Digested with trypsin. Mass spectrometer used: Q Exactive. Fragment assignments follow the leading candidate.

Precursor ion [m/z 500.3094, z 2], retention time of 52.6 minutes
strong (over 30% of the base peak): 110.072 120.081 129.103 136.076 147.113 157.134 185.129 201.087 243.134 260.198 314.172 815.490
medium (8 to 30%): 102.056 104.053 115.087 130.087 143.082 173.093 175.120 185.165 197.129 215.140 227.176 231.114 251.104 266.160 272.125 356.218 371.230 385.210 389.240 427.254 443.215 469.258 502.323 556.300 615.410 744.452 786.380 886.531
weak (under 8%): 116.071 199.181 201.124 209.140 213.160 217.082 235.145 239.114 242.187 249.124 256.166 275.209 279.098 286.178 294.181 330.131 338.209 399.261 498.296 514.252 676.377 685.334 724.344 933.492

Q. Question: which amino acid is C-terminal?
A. Lysine [K].

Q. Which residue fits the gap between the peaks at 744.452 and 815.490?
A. The difference is 71.038, which corresponds to alanine (A), residue mass 71.037.

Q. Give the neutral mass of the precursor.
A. Computed: 998.604 Da. Method: (m/z − 1.00728) × 2.

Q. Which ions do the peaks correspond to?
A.
ion	m/z
y1	147.113
y2	260.198
y3	389.240
y4	502.323
y5	615.410
y6	744.452
y7	815.490
y8	886.531
b2	185.129
b3	256.166
b4	385.210
b5	498.296
y1-H2O	129.103
y1-NH3	130.087
y2-H2O	242.187
y3-H2O	371.230
a2	157.134
int. AAE	272.125
int. AEI	314.172
int. EIL-H2O	338.209
int. EIL	356.218
int. AEIL	427.254
imm E	102.056

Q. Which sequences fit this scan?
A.
1. LAAEILELK (0.99)

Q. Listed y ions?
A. y1, y2, y3, y4, y5, y6, y7 and y8.

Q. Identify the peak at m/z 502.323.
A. m/z 502.323 corresponds to y4, i.e. the last 4 residues (LELK), charge 1+.

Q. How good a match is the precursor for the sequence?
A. That is an error of +3.0 ppm, since the calculated m/z is 500.3079.